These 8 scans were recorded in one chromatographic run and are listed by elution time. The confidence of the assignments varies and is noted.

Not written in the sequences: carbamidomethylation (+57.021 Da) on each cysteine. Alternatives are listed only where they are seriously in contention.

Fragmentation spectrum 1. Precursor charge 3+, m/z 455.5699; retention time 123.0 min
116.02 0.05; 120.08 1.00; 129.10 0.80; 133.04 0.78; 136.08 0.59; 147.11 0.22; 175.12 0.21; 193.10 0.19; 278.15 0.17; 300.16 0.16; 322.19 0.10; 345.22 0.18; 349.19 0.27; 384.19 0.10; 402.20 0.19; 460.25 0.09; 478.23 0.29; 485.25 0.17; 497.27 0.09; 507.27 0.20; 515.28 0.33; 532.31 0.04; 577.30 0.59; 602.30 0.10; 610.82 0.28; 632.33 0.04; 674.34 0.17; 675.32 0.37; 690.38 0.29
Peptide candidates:
1) KGDTLCIVEAMK (confident, 99%)
Share of listed intensity explained: 58% | Protein match: Biotin carboxyl carrier protein of acetyl-CoA carboxylase (accB, Q88QD5) | Protein positions: 108-119
Peak assignments:
y_1-H2O	129.10
immonium C(cam)	133.04
y_1	147.11
y_2	278.15
internal-VEA	300.16
y_3	349.19
b_4-H2O	384.19
b_4	402.20
y_4	478.23
b_5-H2O	497.27
b_5	515.28
y_5	577.30
b_6	675.32
y_6	690.38

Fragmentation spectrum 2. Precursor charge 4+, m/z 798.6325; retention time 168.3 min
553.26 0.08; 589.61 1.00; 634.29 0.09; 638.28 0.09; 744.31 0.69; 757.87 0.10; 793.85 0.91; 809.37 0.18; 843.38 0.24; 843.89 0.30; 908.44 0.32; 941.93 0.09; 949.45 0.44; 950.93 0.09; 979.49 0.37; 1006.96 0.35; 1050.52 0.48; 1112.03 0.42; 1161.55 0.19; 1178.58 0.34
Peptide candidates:
1) FVHGGEYHAYNPDVVNTLQAAVQQGDYAK (fairly confident, 90%)
Share of listed intensity explained: 66% | Protein match: Glutamate synthase [NADPH] large chain (gltB, Q88CV4) | Protein positions: 785-813
Peak assignments:
y_5	553.26
b_17+++	634.29
b_11++	638.28
b_13++	744.31
b_14++	793.85
y_7	809.37
b_15++	843.38
b_15++ iso1	843.89
y_8	908.44
b_17-H2O++	941.93
b_17++	950.93
y_9	979.49
y_10	1050.52
y_11-NH3	1161.55
y_11	1178.58

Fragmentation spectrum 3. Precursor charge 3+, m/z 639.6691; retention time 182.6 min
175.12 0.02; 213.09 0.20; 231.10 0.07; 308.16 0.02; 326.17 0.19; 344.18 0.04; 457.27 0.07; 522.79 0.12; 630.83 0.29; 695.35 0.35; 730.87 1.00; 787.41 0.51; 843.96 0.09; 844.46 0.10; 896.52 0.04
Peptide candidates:
1) ETIIAESEMPALMGLRR (fairly confident, 90%)
Share of listed intensity explained: 99% | Protein match: Adenosylhomocysteinase (ahcY, A5WA09) | Protein positions: 27-43
Peak assignments:
y_1	175.12
b_2-H2O	213.09
b_2	231.10
b_3-H2O	326.17
b_3	344.18
b_4	457.27
y_9++	522.79
y_11++	630.83
y_12++	695.35
y_13++	730.87
y_14++	787.41
y_15++	843.96
y_15++ iso1	844.46
y_8-NH3	896.52

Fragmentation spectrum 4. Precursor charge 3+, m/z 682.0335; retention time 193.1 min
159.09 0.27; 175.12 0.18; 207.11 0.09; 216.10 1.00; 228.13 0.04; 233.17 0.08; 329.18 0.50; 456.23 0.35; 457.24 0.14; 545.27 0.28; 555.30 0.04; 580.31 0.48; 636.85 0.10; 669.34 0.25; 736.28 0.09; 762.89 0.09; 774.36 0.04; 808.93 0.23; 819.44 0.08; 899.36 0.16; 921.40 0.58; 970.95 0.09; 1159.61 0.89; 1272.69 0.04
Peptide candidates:
1) TNLVGMGVLPLEFKPGTDR (fairly confident, 90%)
Share of listed intensity explained: 61% | Protein match: aconitate hydratase (acnA-II, Q88KF4) | Protein positions: 774-792
Peak assignments:
y_1	175.12
b_2	216.10
internal-NL	228.13
b_3	329.18
y_5	545.27
y_10++	580.31
y_11++	636.85
y_15++	808.93
y_10	1159.61
y_11	1272.69
Probable co-eluting peptide: RDEDGYYWITGRVDDVLNVSGHR (4+), giving y_4 456.23, y_6 669.34, b_6 736.28, b_7 899.36

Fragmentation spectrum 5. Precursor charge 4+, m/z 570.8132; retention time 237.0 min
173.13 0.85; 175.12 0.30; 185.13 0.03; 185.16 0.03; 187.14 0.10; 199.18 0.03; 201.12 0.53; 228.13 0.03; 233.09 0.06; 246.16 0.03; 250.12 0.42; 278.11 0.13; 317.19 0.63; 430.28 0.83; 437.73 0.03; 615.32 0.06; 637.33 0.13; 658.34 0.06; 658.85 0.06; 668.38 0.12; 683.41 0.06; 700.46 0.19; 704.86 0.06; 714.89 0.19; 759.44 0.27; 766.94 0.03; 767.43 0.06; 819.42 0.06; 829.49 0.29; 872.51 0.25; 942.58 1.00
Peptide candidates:
1) NYAGVKDPVVDHLLDTLLAAR (fairly confident, 90%)
Share of listed intensity explained: 46% | Protein match: Peptide ABC transporter, periplamic peptide-binding protein (PP_4146, Q88FF1) | Protein positions: 526-546
Peak assignments:
y_1	175.12
internal-LA	185.13
internal-AGV	228.13
y_2	246.16
a_2	250.12
b_2	278.11
y_3	317.19
y_4	430.28
b_6-H2O	615.32
y_19+++	668.38
b_13++	704.86
y_7	759.44
y_14++	766.94
y_8	872.51

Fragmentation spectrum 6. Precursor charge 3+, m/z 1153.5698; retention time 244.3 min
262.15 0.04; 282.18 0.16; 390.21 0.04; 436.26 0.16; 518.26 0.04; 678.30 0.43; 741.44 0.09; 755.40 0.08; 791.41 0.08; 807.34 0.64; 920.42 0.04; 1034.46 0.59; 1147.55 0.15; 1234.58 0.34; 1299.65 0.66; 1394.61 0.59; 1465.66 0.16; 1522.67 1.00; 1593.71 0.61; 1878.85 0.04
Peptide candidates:
1) WVLTAGLGGMGGAQPLAATLAGACSLNIECQQSR (fairly confident, 90%)
Share of listed intensity explained: 92% | Protein match: Urocanate hydratase (hutU, Q88CZ6) | Protein positions: 169-202
Peak assignments:
y_2	262.15
internal-PLA	282.18
y_3	390.21
y_4	518.26
y_5	678.30
y_6	807.34
y_7	920.42
y_8	1034.46
y_9	1147.55
y_10	1234.58
b_14	1299.65
y_11	1394.61
y_12	1465.66
y_13	1522.67
y_14	1593.71

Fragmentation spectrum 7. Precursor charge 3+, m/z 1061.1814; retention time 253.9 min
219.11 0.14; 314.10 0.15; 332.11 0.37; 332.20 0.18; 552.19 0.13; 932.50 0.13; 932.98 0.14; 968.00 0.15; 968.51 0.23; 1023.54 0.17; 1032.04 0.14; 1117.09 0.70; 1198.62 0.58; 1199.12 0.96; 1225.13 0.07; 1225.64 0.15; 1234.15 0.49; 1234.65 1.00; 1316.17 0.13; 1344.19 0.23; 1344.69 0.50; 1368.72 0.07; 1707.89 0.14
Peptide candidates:
1) DTDYGYAYGLQAGVIQDITDKASVELGYR (fairly confident, 90%)
Share of listed intensity explained: 90% | Protein match: Outer membrane protein H1 (oprH, Q88NM2) | Protein positions: 136-164
Peak assignments:
b_3-H2O	314.10
b_3	332.11
b_5	552.19
y_17++	932.50
y_18++	968.00
y_18++ iso1	968.51
y_19-NH3++	1023.54
y_19++	1032.04
y_21++	1117.09
y_22++	1198.62
y_22++ iso1	1199.12
y_23-H2O++	1225.13
y_23-NH3++	1225.64
y_23++	1234.15
y_23++ iso1	1234.65
y_25++	1344.19
y_25++ iso1	1344.69
y_15	1707.89

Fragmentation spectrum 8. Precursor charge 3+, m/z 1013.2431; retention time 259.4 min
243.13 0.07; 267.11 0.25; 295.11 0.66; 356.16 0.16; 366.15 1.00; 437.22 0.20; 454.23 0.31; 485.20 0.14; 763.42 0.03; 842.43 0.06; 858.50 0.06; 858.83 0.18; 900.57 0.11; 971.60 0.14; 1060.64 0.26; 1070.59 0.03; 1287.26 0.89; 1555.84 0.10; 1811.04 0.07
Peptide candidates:
1) YMAVPAGLDPLVALADTAALIAGGLTGLVKR (tentative, 60%)
Peak assignments:
a_2	267.11
b_2	295.11
b_3	366.15
internal-PAGLD	454.23
y_9	900.57
y_10	971.60
y_22++	1060.64
y_27++	1287.26
y_19	1811.04

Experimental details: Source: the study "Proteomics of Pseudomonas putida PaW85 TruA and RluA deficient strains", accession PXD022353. Sampled organism(s): Pseudomonas putida KT2440. Experimental condition: strain: PaW85 (KT2440 isogenic); material: whole cells; genotype: truA deletion; medium: M9 glucose + casamino acids; time: mid-log phase. The digestion used trypsin. Instrument of acquisition: LTQ Orbitrap XL.